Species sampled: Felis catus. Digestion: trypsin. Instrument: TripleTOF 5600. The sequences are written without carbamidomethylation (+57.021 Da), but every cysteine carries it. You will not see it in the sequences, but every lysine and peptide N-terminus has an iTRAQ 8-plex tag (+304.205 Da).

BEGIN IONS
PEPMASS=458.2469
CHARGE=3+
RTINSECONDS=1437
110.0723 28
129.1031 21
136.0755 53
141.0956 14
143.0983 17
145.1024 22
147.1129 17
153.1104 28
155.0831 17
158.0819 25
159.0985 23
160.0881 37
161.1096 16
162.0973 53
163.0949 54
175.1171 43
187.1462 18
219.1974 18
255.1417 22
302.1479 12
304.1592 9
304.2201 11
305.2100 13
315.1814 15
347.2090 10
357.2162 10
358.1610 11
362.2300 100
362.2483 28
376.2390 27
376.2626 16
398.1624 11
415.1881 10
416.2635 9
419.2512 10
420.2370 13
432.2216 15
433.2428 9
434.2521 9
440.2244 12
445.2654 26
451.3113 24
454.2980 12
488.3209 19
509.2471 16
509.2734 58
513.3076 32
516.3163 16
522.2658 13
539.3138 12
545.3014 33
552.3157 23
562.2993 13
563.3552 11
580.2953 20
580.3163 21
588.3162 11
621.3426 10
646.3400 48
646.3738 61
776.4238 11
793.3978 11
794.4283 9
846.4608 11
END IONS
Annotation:
175.1171: y(1)
304.1592: y(2)
432.2216: y(3)
545.3014: y(4)
646.3400: y(5)
362.2300: b(1)
509.2734: b(2)
580.3163: b(3)
415.1881: y(3)-NH3
846.4608: y(7)-H2O
445.2654: b(2)-CH4SO
562.2993: b(3)-H2O
552.3157: a(3)
433.2428: AFTL internal
305.2100: intact tag
Peptide call: GM(ox)AFTLQER
Probability correct: 0.90
Theoretical neutral mass: 1371.7123 Da
Precursor mass error: +4.8 ppm
Bonds covered: 8 of 8
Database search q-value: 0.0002
Protein match: Malic enzyme (ME2, A0ABI7XCF1)
Neutral mass: 1371.719 Da
Residues whose order the peaks leave open: none